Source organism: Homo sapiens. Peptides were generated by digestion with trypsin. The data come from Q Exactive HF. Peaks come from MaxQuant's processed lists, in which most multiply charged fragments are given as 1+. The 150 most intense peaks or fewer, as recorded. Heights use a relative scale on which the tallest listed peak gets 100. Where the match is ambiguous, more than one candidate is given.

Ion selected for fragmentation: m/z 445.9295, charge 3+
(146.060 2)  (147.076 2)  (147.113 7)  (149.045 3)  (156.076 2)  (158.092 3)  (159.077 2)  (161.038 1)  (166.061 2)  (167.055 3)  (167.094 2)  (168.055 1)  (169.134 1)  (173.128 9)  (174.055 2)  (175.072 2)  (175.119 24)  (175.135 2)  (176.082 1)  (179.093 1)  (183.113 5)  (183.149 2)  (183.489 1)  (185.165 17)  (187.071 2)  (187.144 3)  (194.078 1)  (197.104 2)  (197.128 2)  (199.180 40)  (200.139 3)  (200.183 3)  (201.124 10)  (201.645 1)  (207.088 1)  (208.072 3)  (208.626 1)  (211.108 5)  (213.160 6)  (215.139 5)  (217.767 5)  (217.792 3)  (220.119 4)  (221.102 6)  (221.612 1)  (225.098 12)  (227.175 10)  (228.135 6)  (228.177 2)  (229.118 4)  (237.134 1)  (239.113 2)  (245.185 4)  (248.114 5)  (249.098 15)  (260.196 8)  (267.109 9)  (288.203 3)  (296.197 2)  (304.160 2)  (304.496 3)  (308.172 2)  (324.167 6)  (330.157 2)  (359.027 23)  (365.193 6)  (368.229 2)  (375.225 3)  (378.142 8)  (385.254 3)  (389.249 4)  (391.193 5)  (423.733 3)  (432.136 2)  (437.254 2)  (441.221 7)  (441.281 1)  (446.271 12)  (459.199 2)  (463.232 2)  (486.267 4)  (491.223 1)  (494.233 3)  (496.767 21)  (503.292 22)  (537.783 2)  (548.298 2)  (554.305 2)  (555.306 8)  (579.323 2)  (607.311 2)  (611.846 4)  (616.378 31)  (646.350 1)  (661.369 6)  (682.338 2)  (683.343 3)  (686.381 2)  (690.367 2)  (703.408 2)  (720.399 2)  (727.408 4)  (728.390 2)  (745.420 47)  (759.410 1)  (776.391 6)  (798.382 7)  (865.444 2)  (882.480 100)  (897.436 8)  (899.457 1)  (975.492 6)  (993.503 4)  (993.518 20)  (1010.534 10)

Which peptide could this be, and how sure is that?
LLVQHEINTLR (99%)

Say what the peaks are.
mz,ion
158.092,y1-NH3
175.119,y1
185.165,LV-CO internal
187.144,TL-CO internal
197.128,TL-H2O internal
199.180,a2
200.139,VQ-CO internal
200.183,a2 M+1
213.160,LV internal
215.139,TL internal
227.175,b2
228.135,VQ internal
228.177,b2 M+1
239.113,HE-CO internal
249.098,HE-H2O internal
267.109,HE internal
288.203,y2
365.193,VQH internal
389.249,y3
486.267,y4-NH3
494.233,VQHE internal
496.767,y8-H2O^2+
503.292,y4
555.306,y9^2+
611.846,y10^2+
616.378,y5
720.399,b6
727.408,y6-H2O
728.390,y6-NH3
745.420,y6
865.444,y7-NH3
882.480,y7
993.518,y8-NH3
1010.534,y8

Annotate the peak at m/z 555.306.
m/z 555.306 = y9^2+; the last 9 residues (VQHEINTLR), charge 2+.